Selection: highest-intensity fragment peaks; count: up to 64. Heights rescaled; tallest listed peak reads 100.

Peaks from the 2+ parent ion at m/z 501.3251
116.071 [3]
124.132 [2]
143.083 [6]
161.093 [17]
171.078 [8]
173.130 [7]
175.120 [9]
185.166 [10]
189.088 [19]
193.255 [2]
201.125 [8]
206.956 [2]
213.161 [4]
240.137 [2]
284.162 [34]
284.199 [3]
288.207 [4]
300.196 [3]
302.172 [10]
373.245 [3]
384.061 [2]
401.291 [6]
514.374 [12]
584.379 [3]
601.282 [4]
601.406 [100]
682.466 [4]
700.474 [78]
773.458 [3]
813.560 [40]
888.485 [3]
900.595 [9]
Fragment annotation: y1 +R = 175.120, y2 +L = 288.207, y3 +L = 401.291, y4 +L = 514.374, y5 +S = 601.406, y6 +V = 700.474, y7 +L = 813.560, y8 +S = 900.595, b2 +TS = 189.088, b3 +L = 302.172, y5-NH3 = 584.379, y6-H2O = 682.466, b2-H2O = 171.078, b3-H2O = 284.162, a2 = 161.093, internal-SL-CO = 173.130, internal-LV-CO = 185.166, internal-SL = 201.125, internal-LV = 213.161, internal-SLV = 300.196
Putative peptide: TSLVSLLLR [very strong, 99%]
Molecular formula: C45H84N12O13 | Error: +7.5 ppm | Explained intensity: 91% | Protein: ABC transporter ATP-binding protein (C3Y92_14525, A0A4V0YR30) | Location: 390-398 | Observed mass: 1000.636 Da | Order not shown by the fragments: none

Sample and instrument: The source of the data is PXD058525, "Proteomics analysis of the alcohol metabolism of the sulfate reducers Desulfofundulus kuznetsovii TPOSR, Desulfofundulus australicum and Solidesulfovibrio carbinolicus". Recorded for this sample: material: cells; genotype: wild type; treatment: electron donor: methanol; dose: 20 mM; medium: sulfate basal medium with cobalt and vitamin B12; time: mid-exponential phase. Proteolytic enzyme: trypsin. Instrument and fragmentation method: Orbitrap Exploris 480, HCD.